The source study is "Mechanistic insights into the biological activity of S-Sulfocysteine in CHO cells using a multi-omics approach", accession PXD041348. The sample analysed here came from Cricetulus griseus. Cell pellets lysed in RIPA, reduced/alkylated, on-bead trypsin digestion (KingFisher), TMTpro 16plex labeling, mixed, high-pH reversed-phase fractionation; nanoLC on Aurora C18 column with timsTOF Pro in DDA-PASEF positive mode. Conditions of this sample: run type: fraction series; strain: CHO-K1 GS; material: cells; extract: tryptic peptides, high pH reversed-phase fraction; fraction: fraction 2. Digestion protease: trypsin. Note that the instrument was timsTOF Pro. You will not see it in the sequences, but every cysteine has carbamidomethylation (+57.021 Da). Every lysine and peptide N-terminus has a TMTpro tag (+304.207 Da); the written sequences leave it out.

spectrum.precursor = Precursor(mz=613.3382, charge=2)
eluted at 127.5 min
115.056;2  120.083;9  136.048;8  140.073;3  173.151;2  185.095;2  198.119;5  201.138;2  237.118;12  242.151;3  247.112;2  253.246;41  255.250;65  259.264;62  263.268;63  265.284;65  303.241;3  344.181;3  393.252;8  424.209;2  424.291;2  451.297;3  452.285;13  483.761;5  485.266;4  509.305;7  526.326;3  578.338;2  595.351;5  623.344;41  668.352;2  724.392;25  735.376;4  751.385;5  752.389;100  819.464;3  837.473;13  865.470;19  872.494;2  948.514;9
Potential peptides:
1. FGNEITQL [0.98]
Modifications: only the fixed ones; Molecular formula: C49[13C]7H89N11[15N]2O17; Monoisotopic mass: 1224.6675 Da; Mass error: -4.6 ppm; Matched intensity: 40%; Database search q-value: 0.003; Measured neutral mass: 1224.662 Da
Annotation:
| m/z | ion |
|---|---|
| 752.389 | b4 |
| 623.344 | b3 |
| 724.392 | a4 |
| 865.470 | b5 |
| 452.285 | b1 |
| 837.473 | a5 |
| 948.514 | b6-H2O |
| 120.083 | immonium F |
| 509.305 | b2 |
| 595.351 | a3 |
| 735.376 | b4-NH3 |
| 242.151 | y2-H2O |
| 344.181 | y3-NH3 |
| 424.291 | a1 |